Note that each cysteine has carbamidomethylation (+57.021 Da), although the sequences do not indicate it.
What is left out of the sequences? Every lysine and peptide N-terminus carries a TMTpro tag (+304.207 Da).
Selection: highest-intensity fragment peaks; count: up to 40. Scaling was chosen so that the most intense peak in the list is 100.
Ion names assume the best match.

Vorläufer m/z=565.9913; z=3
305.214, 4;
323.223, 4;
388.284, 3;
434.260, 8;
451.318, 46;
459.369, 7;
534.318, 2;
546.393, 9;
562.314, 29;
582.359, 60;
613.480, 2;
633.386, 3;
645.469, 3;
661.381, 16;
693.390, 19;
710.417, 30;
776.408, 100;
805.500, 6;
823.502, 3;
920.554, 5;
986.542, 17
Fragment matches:
451.318  y1 +K
582.359  y2 +M
710.417  y3 +Q
823.502  y4 +L
920.554  y5 +P
434.260  b1 +E
562.314  b2 +Q
661.381  b3 +V
776.408  b4 +D
986.542  b6 +PL
693.390  y3-NH3
534.318  a2
633.386  a3
305.214  whole tag
Candidates:
1) EQVDPLQMK, confident
PTMs: only the fixed ones | Mass error: -0.1 ppm | Intensity explained: 91% | Cleavages seen: 8 of 8 | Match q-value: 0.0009 | Protein match: Microtubule-actin cross-linking factor 1, isoforms 6/7 (MACF1, O94854) | Protein's organism: Homo sapiens | Neutral mass: 1694.952 Da

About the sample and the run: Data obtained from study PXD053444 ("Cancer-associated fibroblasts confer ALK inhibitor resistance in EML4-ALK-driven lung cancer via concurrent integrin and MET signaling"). The sample was taken from Homo sapiens. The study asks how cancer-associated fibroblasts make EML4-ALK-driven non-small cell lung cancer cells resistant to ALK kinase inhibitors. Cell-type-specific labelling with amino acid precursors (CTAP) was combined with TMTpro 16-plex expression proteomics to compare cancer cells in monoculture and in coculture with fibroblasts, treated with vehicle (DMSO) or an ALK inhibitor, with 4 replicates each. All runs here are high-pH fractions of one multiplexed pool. Experimental condition: run type: fraction series; extract: whole proteome (no phospho-enrichment); tmt channels: vehicle (DMSO) or ALK inhibitor (AL1), monoculture or coculture with fibroblasts, 4 replicates each; fraction: 12. The sample was digested using trypsin. MS used: Q Exactive.